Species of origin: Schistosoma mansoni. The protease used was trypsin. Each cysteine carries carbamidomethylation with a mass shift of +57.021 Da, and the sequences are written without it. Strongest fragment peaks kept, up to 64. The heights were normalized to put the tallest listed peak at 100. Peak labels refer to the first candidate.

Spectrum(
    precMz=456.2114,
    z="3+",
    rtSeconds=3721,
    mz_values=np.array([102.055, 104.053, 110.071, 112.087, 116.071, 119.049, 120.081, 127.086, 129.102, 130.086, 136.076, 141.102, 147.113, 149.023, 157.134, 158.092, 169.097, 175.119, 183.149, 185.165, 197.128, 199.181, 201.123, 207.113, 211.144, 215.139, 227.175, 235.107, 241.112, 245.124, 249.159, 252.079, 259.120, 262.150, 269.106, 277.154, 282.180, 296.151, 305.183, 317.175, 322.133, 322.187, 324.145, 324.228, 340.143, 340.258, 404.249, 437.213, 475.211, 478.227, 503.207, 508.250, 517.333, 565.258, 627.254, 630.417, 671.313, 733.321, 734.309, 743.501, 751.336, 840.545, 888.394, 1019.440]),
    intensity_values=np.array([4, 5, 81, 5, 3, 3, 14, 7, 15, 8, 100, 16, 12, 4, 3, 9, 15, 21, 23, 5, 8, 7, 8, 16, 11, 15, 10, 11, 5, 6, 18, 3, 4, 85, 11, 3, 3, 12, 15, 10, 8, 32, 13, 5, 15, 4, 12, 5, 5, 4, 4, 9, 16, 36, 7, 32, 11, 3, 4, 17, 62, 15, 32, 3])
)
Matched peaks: 104.053 [immonium M], 110.071 [immonium H], 112.087 [immonium R-NH3], 136.076 [immonium Y], 158.092 [y1-NH3], 175.119 [y1], 207.113 [int(YA-CO)], 235.107 [int(YA)], 241.112 [int(MH-CO)], 245.124 [y2-NH3], 249.159 [a2], 262.150 [y2], 269.106 [int(MH)], 277.154 [b2], 296.151 [int(HW-CO)], 324.145 [int(HW)], 340.143 [int(AMH)], 478.227 [y4], 503.207 [int(YAMH)], 565.258 [y5], 733.321 [y6-H2O], 734.309 [y6-NH3], 751.336 [y6], 888.394 [y7], 1019.440 [y8]
First choice: IYAMHWSTDSR
Chance of being right: 0.99
Elemental formula: C60H87N17O18S
Theoretical neutral mass: 1365.6136 Da
Error: -0.9 ppm
Matched intensity: 58%
Protein: Guanine nucleotide-binding protein subunit beta (A0A3Q0KC86)
Stretches of unproven order: I1-Y2, T8-D9